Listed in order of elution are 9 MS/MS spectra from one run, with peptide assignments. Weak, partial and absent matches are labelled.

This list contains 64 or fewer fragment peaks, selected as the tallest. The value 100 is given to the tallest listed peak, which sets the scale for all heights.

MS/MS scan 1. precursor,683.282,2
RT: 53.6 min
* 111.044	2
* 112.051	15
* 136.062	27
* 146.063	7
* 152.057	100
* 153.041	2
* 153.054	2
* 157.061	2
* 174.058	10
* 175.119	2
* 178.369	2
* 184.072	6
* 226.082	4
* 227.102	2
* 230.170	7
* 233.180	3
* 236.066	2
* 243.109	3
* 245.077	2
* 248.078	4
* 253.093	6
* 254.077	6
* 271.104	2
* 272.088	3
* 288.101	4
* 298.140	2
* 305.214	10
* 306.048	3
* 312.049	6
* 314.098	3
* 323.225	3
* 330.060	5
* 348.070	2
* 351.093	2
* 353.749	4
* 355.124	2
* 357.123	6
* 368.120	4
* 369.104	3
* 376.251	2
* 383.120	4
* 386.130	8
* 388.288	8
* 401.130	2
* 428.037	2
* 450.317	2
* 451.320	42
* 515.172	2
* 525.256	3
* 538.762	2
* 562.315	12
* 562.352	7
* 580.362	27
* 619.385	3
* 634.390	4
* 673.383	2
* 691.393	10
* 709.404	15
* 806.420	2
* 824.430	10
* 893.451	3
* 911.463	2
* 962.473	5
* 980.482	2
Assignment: [Acetyl]-MNS[Phospho]SDEEK[TMTpro], 0.95
Theoretical neutral mass: 1364.5492 Da
Matched intensity: 34%
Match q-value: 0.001
Source protein: Shootin-1 (Shtn1, Q8K2Q9)
Taxon: Mus musculus
Fragment assignments: 146.063: a1; 174.058: b1; 288.101: b2; 305.214: intact tag; 357.123: b3-H3PO4; 451.320: y1; 562.352: y2-H2O; 580.362: y2; 691.393: y3-H2O; 709.404: y3; 806.420: y4-H2O; 824.430: y4; 893.451: y5-H2O; 911.463: y5; 980.482: y6-H3PO4

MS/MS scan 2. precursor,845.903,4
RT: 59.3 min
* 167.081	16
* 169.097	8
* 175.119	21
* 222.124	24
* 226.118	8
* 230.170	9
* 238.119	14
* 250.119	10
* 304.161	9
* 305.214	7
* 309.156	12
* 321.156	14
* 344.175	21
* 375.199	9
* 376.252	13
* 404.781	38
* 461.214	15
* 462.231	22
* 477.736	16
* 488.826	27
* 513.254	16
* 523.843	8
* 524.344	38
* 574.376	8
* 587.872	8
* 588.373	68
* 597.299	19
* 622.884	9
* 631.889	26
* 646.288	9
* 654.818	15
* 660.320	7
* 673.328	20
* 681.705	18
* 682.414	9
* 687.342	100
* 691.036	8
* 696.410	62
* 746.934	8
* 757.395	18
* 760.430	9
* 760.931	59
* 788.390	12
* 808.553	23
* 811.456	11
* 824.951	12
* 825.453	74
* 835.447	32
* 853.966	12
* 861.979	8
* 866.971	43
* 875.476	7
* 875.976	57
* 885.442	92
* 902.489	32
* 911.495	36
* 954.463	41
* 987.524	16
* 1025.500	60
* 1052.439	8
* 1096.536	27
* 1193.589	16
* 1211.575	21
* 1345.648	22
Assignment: [TMTpro]-AK[TMTpro]PAAQSEEETATS[Phospho]PAAS[Phospho]PTPQSAER, 0.85; alternatively [TMTpro]-AK[TMTpro]PAAQSEEET[Phospho]ATSPAAS[Phospho]PTPQSAER, 0.05
Theoretical neutral mass: 3379.5831 Da
Matched intensity: 74%
Source protein: Eukaryotic translation initiation factor 3 subunit B (Eif3b, Q8JZQ9)
Taxon: Mus musculus
Fragment assignments (first sequence): 169.097: int(PA); 175.119: y1; 226.118: int(PQ); 304.161: y2; 305.214: intact tag; 344.175: y6^2; 375.199: y3; 376.252: b1; 404.781: b2^2; 462.231: y4; 477.736: y9-H3PO4^2; 488.826: b4^2; 513.254: y10-H3PO4^2; 524.344: b5^2; 588.373: b6^2; 597.299: y12-H3PO4^2; 622.884: b7-H2O^2; 631.889: b7^2; 646.288: y12^2; 687.342: y6; 696.410: b8^2; 760.931: b9^2; 788.390: y7; 808.553: b2; 825.453: b10^2; 866.971: b11-H2O^2; 875.976: b11^2; 885.442: y8; 902.489: b12-H2O^2; 911.495: b12^2; 954.463: y9-H3PO4; 1025.500: y10-H3PO4; 1052.439: y9; 1096.536: y11-H3PO4; 1193.589: y12-H3PO4

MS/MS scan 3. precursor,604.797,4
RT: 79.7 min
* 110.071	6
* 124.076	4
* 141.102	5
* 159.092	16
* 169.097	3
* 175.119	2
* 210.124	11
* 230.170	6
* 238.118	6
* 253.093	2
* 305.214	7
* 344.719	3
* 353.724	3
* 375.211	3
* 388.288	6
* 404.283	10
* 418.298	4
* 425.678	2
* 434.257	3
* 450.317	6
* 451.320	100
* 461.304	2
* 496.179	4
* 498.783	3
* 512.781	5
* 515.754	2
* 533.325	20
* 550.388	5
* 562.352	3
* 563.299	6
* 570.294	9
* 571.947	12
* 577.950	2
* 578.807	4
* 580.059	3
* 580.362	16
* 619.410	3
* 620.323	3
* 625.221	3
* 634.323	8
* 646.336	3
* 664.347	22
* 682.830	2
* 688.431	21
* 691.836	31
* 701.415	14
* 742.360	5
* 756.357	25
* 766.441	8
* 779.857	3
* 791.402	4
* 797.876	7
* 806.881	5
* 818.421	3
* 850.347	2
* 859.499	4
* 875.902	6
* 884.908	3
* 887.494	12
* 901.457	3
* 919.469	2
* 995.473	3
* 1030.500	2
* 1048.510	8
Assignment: [TMTpro]-VEPAWHDQDETSS[Phospho]VK[TMTpro], 0.75; alternatively [TMTpro]-VEPAWHDQDETS[Phospho]SVK[TMTpro], 0.20
Source protein: La-related protein 1 (Larp1, Q6ZQ58)
Taxon: Mus musculus
Fragment assignments (first sequence): 110.071: immonium H; 141.102: int(PA-CO); 159.092: immonium W; 169.097: int(PA); 253.093: int(HD); 305.214: intact tag; 353.724: y4-H3PO4^2; 404.283: b1; 451.320: y1; 496.179: int(HDQD); 512.781: b6^2; 533.325: b2; 550.388: y2; 570.294: b7^2; 619.410: y3-H3PO4; 634.323: b8^2; 682.830: b9-H2O^2; 691.836: b9^2; 701.415: b4; 756.357: b10^2; 797.876: b11-H2O^2; 806.881: b11^2; 859.499: a5; 884.908: b13-H3PO4^2; 887.494: b5

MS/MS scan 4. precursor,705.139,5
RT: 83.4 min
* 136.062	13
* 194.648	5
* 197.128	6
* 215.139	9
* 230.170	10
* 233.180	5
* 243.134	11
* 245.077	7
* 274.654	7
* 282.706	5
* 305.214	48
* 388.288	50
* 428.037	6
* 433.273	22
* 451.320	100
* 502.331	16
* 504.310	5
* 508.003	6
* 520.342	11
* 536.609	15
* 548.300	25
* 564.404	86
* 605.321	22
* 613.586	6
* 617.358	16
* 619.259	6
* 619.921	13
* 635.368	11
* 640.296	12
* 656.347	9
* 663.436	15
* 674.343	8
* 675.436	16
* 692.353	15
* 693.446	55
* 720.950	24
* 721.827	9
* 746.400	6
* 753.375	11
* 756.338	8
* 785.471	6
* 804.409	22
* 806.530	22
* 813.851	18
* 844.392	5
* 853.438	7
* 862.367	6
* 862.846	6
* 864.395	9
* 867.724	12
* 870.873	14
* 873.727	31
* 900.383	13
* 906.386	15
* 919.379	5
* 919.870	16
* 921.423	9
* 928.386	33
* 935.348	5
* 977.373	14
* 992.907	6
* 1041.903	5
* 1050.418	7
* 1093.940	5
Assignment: [TMTpro]-QNGSNDS[Phospho]DRYSDNDEDSK[TMTpro]IELK[TMTpro], 0.35; alternatively [TMTpro]-QNGSNDSDRY[Phospho]SDNDEDSK[TMTpro]IELK[TMTpro], 0.25; alternatively [TMTpro]-QNGSNDSDRYS[Phospho]DNDEDSK[TMTpro]IELK[TMTpro], 0.20; alternatively [TMTpro]-QNGS[Phospho]NDSDRYSDNDEDSK[TMTpro]IELK[TMTpro], 0.05
Source protein: Lamina-associated polypeptide 2, isoforms beta/delta/epsilon/gamma (Tmpo, Q61029)
Taxon: Mus musculus
Fragment assignments (first sequence): 282.706: y2^2; 305.214: intact tag; 433.273: b1; 451.320: y1; 564.404: y2; 617.358: int(DSK[TMTpro]-H2O); 619.921: y5^2; 635.368: int(DSK[TMTpro]); 663.436: y6^2; 674.343: b4-NH3; 675.436: y3-H2O; 693.446: y3; 720.950: y7^2; 785.471: y8^2; 806.530: y4

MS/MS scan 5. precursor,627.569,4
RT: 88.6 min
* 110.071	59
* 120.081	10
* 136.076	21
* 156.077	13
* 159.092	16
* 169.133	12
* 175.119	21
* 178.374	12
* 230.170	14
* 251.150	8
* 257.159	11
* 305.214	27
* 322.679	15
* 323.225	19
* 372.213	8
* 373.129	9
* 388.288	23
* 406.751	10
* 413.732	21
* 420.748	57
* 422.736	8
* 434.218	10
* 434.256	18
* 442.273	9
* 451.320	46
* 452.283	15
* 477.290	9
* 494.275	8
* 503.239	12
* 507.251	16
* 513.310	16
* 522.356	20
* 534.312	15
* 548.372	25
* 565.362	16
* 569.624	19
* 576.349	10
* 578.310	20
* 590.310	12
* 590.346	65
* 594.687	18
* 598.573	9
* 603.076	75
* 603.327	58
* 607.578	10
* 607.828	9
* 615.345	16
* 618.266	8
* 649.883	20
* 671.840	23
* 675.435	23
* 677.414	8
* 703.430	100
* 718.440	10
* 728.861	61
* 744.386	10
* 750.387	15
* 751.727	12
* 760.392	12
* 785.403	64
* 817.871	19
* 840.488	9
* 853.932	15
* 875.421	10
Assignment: [TMTpro]-EVGIHLNYK[TMTpro]EDS[Phospho]C[Carbamidomethyl]VR, 0.99
Theoretical neutral mass: 2506.2537 Da
Matched intensity: 57%
Source protein: Complement component receptor 1-like protein (Cr1l, Q64735)
Taxon: Mus musculus
Fragment assignments: 110.071: immonium H; 136.076: immonium Y; 175.119: y1; 251.150: int(IH); 257.159: y2-NH3; 305.214: intact tag; 420.748: b5^2; 434.218: y3; 434.256: b1; 477.290: b6^2; 503.239: y4-H3PO4; 534.312: b7^2; 590.310: y7-H3PO4^2; 590.346: b3; 603.076: parent-H3PO4^4; 603.327: parent-H3PO4^4 isotope; 618.266: y5-H3PO4; 671.840: y8-H3PO4^2; 675.435: a4; 703.430: b4; 728.861: y9-H3PO4^2; 785.403: y10-H3PO4^2; 840.488: b5; 853.932: y11-H3PO4^2

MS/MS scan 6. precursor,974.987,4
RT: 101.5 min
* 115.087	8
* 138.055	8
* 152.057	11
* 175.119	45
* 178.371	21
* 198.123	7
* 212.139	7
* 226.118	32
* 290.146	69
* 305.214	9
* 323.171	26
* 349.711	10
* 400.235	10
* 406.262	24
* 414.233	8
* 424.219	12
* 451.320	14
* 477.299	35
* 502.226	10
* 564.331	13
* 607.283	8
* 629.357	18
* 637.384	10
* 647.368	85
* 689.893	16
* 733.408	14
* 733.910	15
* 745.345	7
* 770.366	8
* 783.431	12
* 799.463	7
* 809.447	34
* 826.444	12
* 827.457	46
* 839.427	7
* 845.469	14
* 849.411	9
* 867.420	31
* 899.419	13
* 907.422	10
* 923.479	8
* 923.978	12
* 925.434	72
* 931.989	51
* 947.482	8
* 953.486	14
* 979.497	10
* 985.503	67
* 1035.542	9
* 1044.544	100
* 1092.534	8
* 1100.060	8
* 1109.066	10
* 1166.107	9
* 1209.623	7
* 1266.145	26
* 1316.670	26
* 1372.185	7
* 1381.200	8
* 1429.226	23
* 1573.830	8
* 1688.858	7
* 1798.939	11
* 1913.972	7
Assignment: [TMTpro]-TAST[Phospho]PTPPQTGGSLEPQPNGESPQVAVIIRPDDR, 0.98
Theoretical neutral mass: 3895.9278 Da
Matched intensity: 68%
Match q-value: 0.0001
Source protein: Eukaryotic translation initiation factor 4 gamma 1 (Eif4g1, Q6NZJ6)
Taxon: Mus musculus
Fragment assignments: 175.119: y1; 198.123: int(PQ-CO); 226.118: int(PQ); 290.146: y2; 305.214: intact tag; 323.171: int(PPQ); 406.262: b1; 424.219: int(TPPQ); 477.299: b2; 502.226: y4; 564.331: b3; 647.368: b4-H3PO4; 689.893: y12^2; 733.408: y13^2; 733.910: y13^2 isotope; 745.345: b4; 826.444: y15^2; 845.469: b6-H3PO4; 923.479: y17-NH3^2; 923.978: y17-NH3^2 isotope; 925.434: b6-H2O; 931.989: y17^2; 985.503: y28^3; 1035.542: y19-H2O^2; 1044.544: y19^2; 1100.060: y20-H2O^2; 1109.066: y20^2; 1266.145: y24^2; 1316.670: y25^2; 1372.185: y26-NH3^2; 1429.226: y27^2

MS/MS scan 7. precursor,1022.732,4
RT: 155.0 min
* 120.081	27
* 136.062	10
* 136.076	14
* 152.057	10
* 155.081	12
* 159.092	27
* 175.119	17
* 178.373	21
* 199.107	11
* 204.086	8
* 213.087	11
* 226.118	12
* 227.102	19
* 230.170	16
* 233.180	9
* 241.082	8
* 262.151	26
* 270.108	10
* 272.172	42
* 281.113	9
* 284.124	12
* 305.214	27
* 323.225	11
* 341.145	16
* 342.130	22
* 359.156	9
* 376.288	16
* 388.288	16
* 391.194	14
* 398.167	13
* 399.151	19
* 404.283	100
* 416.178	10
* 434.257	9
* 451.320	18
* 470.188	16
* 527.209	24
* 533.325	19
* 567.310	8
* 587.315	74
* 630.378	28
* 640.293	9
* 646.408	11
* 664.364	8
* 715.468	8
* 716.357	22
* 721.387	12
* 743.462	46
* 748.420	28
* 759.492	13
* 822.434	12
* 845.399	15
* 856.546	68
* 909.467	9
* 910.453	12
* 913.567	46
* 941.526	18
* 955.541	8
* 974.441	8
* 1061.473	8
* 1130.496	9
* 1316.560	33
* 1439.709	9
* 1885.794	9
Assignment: [TMTpro]-VPELLGPEDQLVLGPDQPEDEVGES[Phospho]SEEEPVESR, 0.85
Theoretical neutral mass: 4086.9007 Da
Matched intensity: 61%
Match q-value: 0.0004
Source protein: Caveolae-associated protein 3 (Cavin3, Q91VJ2)
Taxon: Mus musculus
Fragment assignments: 155.081: int(GP); 175.119: y1; 199.107: int(PE-CO); 213.087: int(PD); 226.118: int(QP); 227.102: int(PE); 262.151: y2; 270.108: int(GPD); 284.124: int(GPE); 305.214: intact tag; 341.145: int(PDQ); 342.130: int(PED); 376.288: a1; 391.194: y3; 398.167: int(GPDQ); 399.151: int(GPED); 404.283: b1; 470.188: int(PEDQ); 587.315: y5; 630.378: b3; 715.468: a4; 716.357: y6; 743.462: b4; 845.399: y7; 856.546: b5; 913.567: b6; 974.441: y8; 1061.473: y9; 1130.496: y10-H3PO4; 1316.560: y12-H3PO4; 1885.794: y17-H3PO4

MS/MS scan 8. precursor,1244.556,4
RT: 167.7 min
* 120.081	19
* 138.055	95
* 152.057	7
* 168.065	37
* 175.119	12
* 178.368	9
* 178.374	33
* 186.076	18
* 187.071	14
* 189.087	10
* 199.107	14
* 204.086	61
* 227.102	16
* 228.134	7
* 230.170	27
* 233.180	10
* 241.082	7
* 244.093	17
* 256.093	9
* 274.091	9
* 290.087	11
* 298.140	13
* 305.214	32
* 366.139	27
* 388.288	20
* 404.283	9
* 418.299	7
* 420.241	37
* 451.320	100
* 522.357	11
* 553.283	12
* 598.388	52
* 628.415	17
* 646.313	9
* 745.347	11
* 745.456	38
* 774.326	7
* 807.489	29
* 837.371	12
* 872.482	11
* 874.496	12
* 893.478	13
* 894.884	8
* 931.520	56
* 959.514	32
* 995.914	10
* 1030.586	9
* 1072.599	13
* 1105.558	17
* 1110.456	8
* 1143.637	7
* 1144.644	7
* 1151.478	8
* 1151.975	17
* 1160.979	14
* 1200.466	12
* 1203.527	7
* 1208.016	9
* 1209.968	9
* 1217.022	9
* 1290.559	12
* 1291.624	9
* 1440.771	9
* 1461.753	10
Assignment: [TMTpro]-DYGPRPDADS[Phospho]ESDNS[Phospho]DNNTIFVQGLGEGVSTDQVGEFFK[TMTpro], 0.25; alternatively [TMTpro]-DYGPRPDADS[Phospho]ESDNSDNNT[Phospho]IFVQGLGEGVSTDQVGEFFK[TMTpro], 0.20; alternatively [TMTpro]-DYGPRPDADS[Phospho]ES[Phospho]DNSDNNTIFVQGLGEGVSTDQVGEFFK[TMTpro], 0.20; alternatively [TMTpro]-DYGPRPDADS[Phospho]ESDNSDNNTIFVQGLGEGVS[Phospho]TDQVGEFFK[TMTpro], 0.05
Fragment assignments (first sequence): 120.081: immonium F; 228.134: int(GLG); 244.093: int(GEG); 305.214: intact tag; 420.241: b1; 451.320: y1; 553.283: b7^2; 598.388: y2; 646.313: b9^2; 745.347: b11-H3PO4^2; 745.456: y3; 874.496: y4; 893.478: b5; 931.520: y5; 1030.586: y6; 1105.558: b7; 1291.624: b9; 1461.753: y10

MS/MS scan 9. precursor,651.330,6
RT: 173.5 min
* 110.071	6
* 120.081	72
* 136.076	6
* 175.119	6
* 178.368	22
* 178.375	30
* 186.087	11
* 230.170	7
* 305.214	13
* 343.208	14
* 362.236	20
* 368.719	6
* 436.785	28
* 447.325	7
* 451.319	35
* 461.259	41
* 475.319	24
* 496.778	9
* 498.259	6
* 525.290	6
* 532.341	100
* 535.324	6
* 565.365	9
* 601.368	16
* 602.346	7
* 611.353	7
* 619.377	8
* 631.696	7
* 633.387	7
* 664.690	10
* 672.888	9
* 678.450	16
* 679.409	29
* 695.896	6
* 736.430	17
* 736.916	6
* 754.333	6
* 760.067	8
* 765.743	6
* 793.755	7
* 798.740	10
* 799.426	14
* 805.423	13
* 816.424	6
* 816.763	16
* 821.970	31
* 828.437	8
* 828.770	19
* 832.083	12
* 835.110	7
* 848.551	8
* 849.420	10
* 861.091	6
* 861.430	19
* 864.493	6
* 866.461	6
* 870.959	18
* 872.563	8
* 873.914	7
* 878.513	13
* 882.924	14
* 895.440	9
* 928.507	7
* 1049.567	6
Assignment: [TMTpro]-GIGFGQGAGC[Carbamidomethyl]LSTDTGEHLGLQFQQS[Phospho]PK[TMTpro]PAR, 0.99
Theoretical neutral mass: 3901.9432 Da
Matched intensity: 50%
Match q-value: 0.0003
Source protein: Cysteine and glycine-rich protein 3 (Csrp3, P50462)
Taxon: Mus musculus
Fragment assignments: 110.071: immonium H; 120.081: immonium F; 175.119: y1; 186.087: int(GQ); 305.214: intact tag; 343.208: y3; 362.236: b1; 436.785: y5^2; 447.325: a2; 475.319: b2; 532.341: b3; 535.324: y7-H3PO4^2; 672.888: y9-H3PO4^2; 679.409: b4; 736.430: b5; 736.916: y10-H3PO4^2; 821.970: y12-H3PO4^2; 832.083: y19^3; 861.091: y20^3; 864.493: b6; 870.959: y12^2; 872.563: y5; 878.513: y13-H3PO4^2; 1049.567: b9

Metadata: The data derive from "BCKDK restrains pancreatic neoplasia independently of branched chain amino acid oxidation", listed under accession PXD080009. The sample material stems from Mus musculus. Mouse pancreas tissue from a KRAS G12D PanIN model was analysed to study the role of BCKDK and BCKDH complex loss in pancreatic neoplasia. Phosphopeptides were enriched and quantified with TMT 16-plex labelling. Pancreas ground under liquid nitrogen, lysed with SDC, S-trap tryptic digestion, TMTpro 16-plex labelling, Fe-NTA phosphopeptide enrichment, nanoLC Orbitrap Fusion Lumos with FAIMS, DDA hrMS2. Cleavage enzyme: trypsin. Spectra were recorded on Orbitrap Fusion Lumos using HCD fragmentation.